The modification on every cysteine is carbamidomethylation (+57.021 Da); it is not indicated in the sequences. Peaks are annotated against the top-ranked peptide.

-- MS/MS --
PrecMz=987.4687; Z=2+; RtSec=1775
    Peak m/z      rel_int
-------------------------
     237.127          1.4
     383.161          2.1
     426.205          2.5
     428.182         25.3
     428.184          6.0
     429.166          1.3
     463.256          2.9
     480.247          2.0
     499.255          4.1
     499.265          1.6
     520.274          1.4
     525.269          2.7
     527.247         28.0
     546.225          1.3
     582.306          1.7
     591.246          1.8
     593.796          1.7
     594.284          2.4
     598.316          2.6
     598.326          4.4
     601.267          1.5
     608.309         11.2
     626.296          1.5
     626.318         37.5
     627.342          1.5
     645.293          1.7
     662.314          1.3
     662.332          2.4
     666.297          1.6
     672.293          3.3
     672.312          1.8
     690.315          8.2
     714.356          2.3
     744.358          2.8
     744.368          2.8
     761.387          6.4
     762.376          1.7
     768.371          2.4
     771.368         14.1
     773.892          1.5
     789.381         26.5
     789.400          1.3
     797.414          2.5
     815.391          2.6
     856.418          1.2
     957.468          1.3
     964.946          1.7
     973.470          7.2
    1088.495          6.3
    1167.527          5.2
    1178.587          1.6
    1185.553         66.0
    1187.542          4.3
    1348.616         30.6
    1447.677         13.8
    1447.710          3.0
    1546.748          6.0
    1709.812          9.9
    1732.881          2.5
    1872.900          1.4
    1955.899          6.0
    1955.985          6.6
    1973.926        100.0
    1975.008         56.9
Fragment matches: 520.274 is y5, 714.356 is y7, 815.391 is y8, 973.470 is y10, 1088.495 is y11, 1185.553 is y12, 1348.616 is y13, 1447.677 is y14, 1546.748 is y15, 1709.812 is y16, 1872.900 is y17, 428.182 is b3, 527.247 is b4, 626.318 is b5, 789.381 is b6, 1167.527 is y12-H2O, 666.297 is y13-NH3^2+, 608.309 is b5-H2O, 771.368 is b6-H2O, 237.127 is a2, 499.255 is a4, 598.326 is a5, 761.387 is a6, 1973.926 is parent, 426.205 is internal-YYV, 525.269 is internal-YYVV
Proposed sequence: TYYVVYPN[+0.9840]GTTGHSTNAK
Reliability: very high, 99%
Not ruled out: none close
Cleavages seen: 11 of 17
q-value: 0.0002
Protein: T9SS C-terminal target domain-containing protein (D1632_04700, A0A3M7LCL1)
Protein's organism: Chryseobacterium nematophagum
Neutral mass: 1972.923 Da
Stretches of unproven order: G9-T10, G12-H13, S14-K18

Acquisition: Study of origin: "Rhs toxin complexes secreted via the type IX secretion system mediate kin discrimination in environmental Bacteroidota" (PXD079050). The biological source of the sample is Chryseobacterium nematophagum. Recorded for this sample: material: culture supernatant (secreted proteins); time: overnight culture; extract: TCA precipitation. Proteins were cut into peptides with trypsin. What were the spectra measured on? timsTOF HT.